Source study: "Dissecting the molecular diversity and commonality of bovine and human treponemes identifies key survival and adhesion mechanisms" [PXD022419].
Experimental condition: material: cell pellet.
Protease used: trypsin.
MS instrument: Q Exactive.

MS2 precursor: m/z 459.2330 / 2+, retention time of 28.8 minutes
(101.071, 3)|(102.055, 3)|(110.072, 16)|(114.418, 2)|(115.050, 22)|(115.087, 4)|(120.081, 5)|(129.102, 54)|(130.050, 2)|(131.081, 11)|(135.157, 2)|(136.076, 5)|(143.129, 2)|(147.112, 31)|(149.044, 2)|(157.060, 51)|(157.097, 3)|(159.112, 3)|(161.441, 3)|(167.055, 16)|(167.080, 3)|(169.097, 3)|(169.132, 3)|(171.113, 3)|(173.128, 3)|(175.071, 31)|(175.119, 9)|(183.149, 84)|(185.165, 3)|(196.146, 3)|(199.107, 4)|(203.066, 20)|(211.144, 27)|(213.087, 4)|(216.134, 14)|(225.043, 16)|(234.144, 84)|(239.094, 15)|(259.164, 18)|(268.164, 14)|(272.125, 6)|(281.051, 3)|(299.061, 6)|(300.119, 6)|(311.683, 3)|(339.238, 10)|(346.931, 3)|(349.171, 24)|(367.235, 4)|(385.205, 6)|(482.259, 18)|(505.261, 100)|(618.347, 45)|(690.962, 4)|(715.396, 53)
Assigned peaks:
ion	m/z
y1	147.112
y2	234.144
y3	349.171
y5	505.261
y6	618.347
y7	715.396
b2	203.066
b3	300.119
y1-H2O	129.102
y2-H2O	216.134
a2	175.071
a3	272.125
internal GV	157.097
internal IG	171.113
internal PI-CO	183.149
internal PI	211.144
internal DP	213.087
internal PIG	268.164
internal PIGV	367.235
internal IGVD	385.205
internal PIGVD	482.259
Likeliest peptide: SDPIGVDSK, 0.99
Modifications: none; Chemical formula: C38H64N10O16; Monoisotopic mass: 916.4502 Da; Precursor error: +1.4 ppm; Share of listed intensity explained: 71%; Bonds covered: 6 of 8; Protein match: PPM-type phosphatase domain-containing protein (HMPREF9195_01936, A0AA87TEH6); Measured neutral mass: 916.451 Da; Residues whose order the peaks leave open: S1-D2, G5-V6